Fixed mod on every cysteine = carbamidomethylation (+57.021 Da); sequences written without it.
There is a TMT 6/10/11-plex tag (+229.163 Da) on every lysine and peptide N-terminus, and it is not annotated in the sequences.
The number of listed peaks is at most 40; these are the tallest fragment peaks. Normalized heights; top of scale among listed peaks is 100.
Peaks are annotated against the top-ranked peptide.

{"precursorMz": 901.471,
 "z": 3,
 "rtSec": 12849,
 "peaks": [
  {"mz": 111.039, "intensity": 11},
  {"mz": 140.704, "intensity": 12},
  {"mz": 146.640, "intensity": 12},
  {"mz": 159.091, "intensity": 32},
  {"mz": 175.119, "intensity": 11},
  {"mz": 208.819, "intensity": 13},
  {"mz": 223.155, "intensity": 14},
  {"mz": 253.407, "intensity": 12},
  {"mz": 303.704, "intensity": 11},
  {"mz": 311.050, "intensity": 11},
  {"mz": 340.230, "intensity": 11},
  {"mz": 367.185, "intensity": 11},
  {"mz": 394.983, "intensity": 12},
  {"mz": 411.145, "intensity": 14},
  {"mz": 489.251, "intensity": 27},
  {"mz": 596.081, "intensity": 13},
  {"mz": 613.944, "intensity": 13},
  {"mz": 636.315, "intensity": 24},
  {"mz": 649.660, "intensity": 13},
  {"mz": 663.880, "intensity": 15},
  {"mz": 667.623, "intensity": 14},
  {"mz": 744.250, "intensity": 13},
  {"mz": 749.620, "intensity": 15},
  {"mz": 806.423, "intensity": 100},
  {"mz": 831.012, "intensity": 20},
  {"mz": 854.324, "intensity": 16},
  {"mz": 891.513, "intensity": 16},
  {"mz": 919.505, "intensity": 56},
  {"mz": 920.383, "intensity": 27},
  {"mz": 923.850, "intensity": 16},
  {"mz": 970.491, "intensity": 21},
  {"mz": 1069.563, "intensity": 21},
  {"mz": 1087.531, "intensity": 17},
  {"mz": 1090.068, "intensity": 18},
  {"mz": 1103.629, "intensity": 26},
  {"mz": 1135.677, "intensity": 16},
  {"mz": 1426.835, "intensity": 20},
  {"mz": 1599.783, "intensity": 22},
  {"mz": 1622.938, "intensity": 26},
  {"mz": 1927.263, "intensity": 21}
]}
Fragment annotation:
806.423,b6
919.505,b7
159.091,imm W
489.251,b3
1103.629,b9
636.315,b4
1599.783,y13
1069.563,y9
970.491,y8
891.513,a7
175.119,y1
Candidates, best first:
  GSDFLGILAWTNEVDLETVHTR 90%
PTMs: only the fixed ones
Theoretical neutral mass: 2701.3914 Da
Matched intensity: 45%
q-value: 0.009
Measured neutral mass: 2701.391 Da
Specificity: one end was not made by the enzyme
Order not fixed by the main ion series: G1-D3, L5-G6, L8-A9, W10-E13, D15-T21

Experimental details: Species of origin: Mytilus galloprovincialis. Experimental condition: run type: fraction series; material: gills; mixed conditions: control, solvent control (acetone) and TDCPP 10 µg/L at 7 and 28 days; extract: high pH reversed-phase peptide fraction; fraction: fraction 6. Protease for the digest: trypsin. Instrument = LTQ Orbitrap Elite.